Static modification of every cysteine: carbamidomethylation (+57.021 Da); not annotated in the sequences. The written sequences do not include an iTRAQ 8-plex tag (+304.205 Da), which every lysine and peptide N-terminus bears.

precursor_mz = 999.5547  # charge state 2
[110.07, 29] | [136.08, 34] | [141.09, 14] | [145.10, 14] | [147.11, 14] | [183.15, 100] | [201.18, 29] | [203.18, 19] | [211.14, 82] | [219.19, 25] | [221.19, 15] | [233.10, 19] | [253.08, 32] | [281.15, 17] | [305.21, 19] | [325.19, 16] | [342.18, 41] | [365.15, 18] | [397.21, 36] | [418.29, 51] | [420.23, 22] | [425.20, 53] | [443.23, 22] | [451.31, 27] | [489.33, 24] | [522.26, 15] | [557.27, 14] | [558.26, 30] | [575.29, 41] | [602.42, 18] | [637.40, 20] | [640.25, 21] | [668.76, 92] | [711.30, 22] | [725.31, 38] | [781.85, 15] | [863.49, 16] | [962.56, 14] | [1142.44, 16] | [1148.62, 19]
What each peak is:
- y1 +K, 451.31
- y2 +W, 637.40
- b1 +L, 418.29
- b2 +A, 489.33
- b3 +L, 602.42
- cleaved tag, 305.21
Best hit: LALIDEGETDWK (toss-up, 50%)

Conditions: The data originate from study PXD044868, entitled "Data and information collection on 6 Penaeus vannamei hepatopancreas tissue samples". Biological source: Penaeus vannamei. Sample conditions: material: hepatopancreas; treatment: white spot syndrome virus infection; time: 12 h post infection. Protease for the digest: trypsin. Instrument of acquisition: Q Exactive HF.